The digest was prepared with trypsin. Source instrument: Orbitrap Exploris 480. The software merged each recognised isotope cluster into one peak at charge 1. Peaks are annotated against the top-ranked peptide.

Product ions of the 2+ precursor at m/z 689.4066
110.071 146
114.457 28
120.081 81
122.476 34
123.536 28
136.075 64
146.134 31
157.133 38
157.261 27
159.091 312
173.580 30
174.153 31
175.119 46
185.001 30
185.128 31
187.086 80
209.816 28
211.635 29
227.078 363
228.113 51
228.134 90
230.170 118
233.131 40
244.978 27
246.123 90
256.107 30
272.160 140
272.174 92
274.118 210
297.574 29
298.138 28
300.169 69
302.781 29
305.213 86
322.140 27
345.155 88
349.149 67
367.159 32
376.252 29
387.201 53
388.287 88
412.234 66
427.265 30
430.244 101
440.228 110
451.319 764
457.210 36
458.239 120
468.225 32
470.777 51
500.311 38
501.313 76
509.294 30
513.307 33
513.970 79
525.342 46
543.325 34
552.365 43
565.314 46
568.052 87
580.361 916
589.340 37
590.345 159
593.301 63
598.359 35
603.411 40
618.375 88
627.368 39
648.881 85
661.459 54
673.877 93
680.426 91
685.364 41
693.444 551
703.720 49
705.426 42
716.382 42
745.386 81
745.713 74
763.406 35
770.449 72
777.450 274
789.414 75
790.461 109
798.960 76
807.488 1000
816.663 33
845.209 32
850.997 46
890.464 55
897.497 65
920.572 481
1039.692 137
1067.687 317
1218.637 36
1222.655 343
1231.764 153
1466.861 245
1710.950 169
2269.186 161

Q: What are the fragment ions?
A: 157.133 is a2 | 159.091 is imm W | 185.128 is b2 | 228.134 is int. LN | 246.123 is int. SW-CO | 256.107 is int. SW-H2O | 272.160 is b3 | 272.174 is int. WL-CO | 274.118 is int. SW | 300.169 is int. WL | 305.213 is whole tag | 345.155 is int. ASW | 387.201 is int. SWL | 430.244 is a4 | 440.228 is b4-H2O | 451.319 is y1 | 458.239 is b4 | 580.361 is y2 | 685.364 is b6 | 693.444 is y3 | 790.461 is y4-NH3 | 807.488 is y4 | 920.572 is y5

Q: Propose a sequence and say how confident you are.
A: LASWLNLEK(+304.21) - 99%

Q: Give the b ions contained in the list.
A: b2, b3, b4 and b6.

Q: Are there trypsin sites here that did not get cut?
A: None.

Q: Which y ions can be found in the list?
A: y1, y2, y3, y4 and y5.

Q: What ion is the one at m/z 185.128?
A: m/z 185.128 corresponds to b2, i.e. the first 2 residues (LA), charge 1+.